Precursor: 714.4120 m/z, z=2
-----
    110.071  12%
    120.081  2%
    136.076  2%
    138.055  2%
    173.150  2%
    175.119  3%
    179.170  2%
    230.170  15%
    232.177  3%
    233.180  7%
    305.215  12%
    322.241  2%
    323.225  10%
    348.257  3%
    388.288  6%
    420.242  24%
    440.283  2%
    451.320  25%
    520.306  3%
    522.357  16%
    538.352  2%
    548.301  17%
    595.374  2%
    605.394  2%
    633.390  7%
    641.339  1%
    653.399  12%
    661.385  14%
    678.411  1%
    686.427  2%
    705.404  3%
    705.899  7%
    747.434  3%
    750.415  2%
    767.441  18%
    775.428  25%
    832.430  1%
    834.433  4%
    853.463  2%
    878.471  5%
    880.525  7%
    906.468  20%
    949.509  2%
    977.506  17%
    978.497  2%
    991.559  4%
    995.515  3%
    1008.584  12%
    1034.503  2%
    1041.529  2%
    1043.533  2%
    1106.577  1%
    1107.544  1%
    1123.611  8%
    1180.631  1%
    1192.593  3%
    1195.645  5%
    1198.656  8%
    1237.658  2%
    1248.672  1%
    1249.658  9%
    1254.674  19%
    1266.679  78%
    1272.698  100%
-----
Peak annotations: y1 451.32, y2 522.36, y3 653.40, y4 767.44, y5 880.53, y6 1008.58, b1 420.24, b2 548.30, b3 661.39, b4 775.43, b5 906.47, b6 977.51, y4-NH3 750.42, y6-NH3 991.56, a2 520.31, a3 633.39, a4 747.43, a5 878.47, a6 949.51, precursor-H2O 2+ 705.40, precursor-NH3 2+ 705.90, whole tag 305.22
Best candidate: (+304.21)-DQLNMAK(+304.21)
Est. probability: 99%
Modifications: a TMTpro tag on the N-terminus and a TMTpro tag on K7
Chemical formula: C49[13C]14H108N12[15N]4O18S
Intensity explained: 43%
Bonds covered: 6 of 6
From protein: Phosphatidylinositol 4,5-bisphosphate 5-phosphatase A (Inpp5j, Q9JMC1)
Protein positions: 627-633
Organism: Rattus norvegicus
Measured neutral mass: 1426.809 Da

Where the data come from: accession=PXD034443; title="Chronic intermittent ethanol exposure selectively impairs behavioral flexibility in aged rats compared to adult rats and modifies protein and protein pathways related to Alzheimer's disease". The sample was obtained from Rattus norvegicus. Experimental condition: material: hippocampus; time: young adult (8 weeks old at start); tmt mix: ethanol gavage and water gavage rats; fraction: 3. The protein sample was treated with trypsin for digestion. Instrument of acquisition: Q Exactive HF.